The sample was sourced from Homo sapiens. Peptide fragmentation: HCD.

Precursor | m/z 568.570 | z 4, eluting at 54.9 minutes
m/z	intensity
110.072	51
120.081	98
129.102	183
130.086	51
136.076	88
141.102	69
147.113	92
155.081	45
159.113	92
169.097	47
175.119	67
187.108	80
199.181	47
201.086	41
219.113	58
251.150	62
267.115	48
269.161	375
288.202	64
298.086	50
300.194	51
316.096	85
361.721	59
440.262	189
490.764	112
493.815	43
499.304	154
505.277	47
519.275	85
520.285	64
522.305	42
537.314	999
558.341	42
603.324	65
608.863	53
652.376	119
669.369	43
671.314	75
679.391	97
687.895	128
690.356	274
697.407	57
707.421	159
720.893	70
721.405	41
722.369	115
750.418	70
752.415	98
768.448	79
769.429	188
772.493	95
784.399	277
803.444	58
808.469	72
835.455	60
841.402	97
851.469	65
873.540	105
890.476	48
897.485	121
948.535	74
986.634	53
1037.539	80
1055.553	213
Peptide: KIWAPTAEASTELTGLKDVIK
P(correct): 99%
Modifications: none | Molecular formula: C103H171N25O32 | Calculated monoisotopic mass: 2270.2522 Da | Protein: DDB1- and CUL4-associated factor 8 (DCAF8, Q5TAQ9) | Protein positions: 503-523 | Precursor neutral mass: 2270.251 Da
Annotated peaks: 147.11 y1, 772.49 y7, 873.54 y8, 986.63 y9, 493.82 y9^2, 558.34 y10^2, 608.86 y11^2, 652.38 y12^2, 687.90 y13^2, 752.42 y14^2, 499.30 b4, 697.41 b6, 768.45 b7, 897.49 b8, 1055.55 b10, 835.46 b16^2, 129.10 y1-H2O, 130.09 y1-NH3, 679.39 b6-H2O, 750.42 b7-H2O, 1037.54 b10-H2O, 519.28 b10-H2O^2, 890.48 b17-H2O^2